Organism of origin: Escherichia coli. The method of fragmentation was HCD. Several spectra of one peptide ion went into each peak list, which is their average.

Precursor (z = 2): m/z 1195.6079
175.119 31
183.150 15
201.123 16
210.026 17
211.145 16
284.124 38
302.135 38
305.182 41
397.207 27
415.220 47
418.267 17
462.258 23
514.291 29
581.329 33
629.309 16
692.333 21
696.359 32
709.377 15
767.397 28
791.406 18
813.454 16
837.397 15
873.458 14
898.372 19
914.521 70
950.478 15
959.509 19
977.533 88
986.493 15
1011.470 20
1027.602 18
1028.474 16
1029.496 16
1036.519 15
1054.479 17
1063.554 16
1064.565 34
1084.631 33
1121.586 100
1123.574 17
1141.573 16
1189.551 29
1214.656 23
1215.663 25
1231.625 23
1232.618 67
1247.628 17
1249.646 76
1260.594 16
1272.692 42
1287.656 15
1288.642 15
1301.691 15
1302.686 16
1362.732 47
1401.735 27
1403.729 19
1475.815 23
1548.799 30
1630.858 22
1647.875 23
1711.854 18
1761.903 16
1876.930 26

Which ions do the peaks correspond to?
305.182 y3, 418.267 y4, 581.329 y5, 696.359 y6, 767.397 y7, 977.533 y9, 1064.565 y10, 1121.586 y11, 1249.646 y12, 1362.732 y13, 1475.815 y14, 1647.875 y16, 1761.903 y17, 1876.930 y18, 302.135 b3, 415.220 b4, 514.291 b5, 629.309 b6, 1141.573 b11, 201.123 y2-NH3, 1231.625 y12-H2O, 1232.618 y12-NH3, 284.124 b3-H2O, 397.207 b4-H2O, 898.372 b9-NH3, 1011.470 b10-NH3, 1123.574 b11-H2O, 183.150 internal PL-CO, 211.145 internal PL

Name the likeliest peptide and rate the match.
{"N[+0.9840]SVLVDNGDLIQGSPLADYISAK": 0.99}

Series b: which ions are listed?
b3, b4, b5, b6 and b11.

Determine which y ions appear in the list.
y3, y4, y5, y6, y7, y9, y10, y11, y12, y13, y14, y16, y17 and y18.

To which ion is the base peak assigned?
The peak at m/z 1121.586 is the ion y11, which here means the last 11 residues (GSPLADYISAK), charge 1+.